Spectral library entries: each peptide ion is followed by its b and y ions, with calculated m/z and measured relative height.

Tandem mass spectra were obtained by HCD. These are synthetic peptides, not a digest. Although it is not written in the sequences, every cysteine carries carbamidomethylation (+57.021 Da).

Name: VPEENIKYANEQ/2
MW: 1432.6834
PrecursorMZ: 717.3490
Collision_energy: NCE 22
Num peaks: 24
147.076 15 y1
197.128 5 b2
276.119 6 y2
326.171 5 b3
390.162 7 y3
455.214 5 b4
461.199 4 y4
569.257 4 b5
619.288 2 y10++
624.262 9 y5
644.314 17 b11++
667.815 100 y11++
682.341 15 b6
752.357 15 y6
810.436 7 b7
865.441 5 y7
973.499 4 b8
979.484 8 y8
1044.536 8 b9
1108.527 7 y9
1158.579 6 b10
1237.570 10 y10
1287.622 9 b11
1334.622 2 y11

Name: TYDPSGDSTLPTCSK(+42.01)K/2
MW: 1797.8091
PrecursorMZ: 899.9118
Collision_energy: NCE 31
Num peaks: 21
147.113 3 y1
265.118 7 b2
317.218 4 y2
380.145 12 b3
404.250 6 y3
564.281 8 y4
665.329 5 y5
710.343 31 y13++
762.381 100 y6
767.856 4 y14++
823.310 1 b8
875.466 15 y7
924.358 1 b9
976.513 8 y8
1037.442 1 b10
1063.545 16 y9
1178.572 7 y10
1235.594 15 y11
1322.626 11 y12
1419.678 17 y13
1534.705 4 y14

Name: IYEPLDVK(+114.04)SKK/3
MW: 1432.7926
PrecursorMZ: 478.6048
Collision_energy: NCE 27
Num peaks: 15
147.113 3 y1
277.155 13 b2
352.227 4 y5++
362.240 4 y3
406.197 3 b3
409.740 2 y6++
466.282 3 y7++
514.809 100 y8++
579.330 29 y9++
604.378 6 y4
660.862 54 y10++
703.446 6 y5
818.473 9 y6
931.557 4 y7
1028.610 13 y8

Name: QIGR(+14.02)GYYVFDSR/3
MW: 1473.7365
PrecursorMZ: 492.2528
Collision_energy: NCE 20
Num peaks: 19
235.148 2 b4++
242.150 8 b2
262.151 56 y2
262.627 20 y4++
312.161 14 y5++
345.190 2 b6++
377.178 22 y3
393.693 3 y6++
426.722 8 b7++
476.256 9 b8++
524.246 100 y4
607.304 6 b10++
617.304 52 y10++
623.315 43 y5
673.846 3 y11++
689.373 5 b6
786.378 9 y6
852.436 8 b7
951.505 3 b8

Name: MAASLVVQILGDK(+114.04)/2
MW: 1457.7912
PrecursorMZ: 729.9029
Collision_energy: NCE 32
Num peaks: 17
203.085 65 b2
261.156 60 y1
274.122 38 b3
361.154 14 b4
376.183 34 y2
433.204 100 y3
474.238 22 b5
546.288 79 y4
573.307 26 b6
659.372 42 y5
787.431 18 y6
886.499 62 y7
913.518 10 b9
985.568 48 y8
1098.652 16 y9
1185.684 15 y10
1256.721 13 y11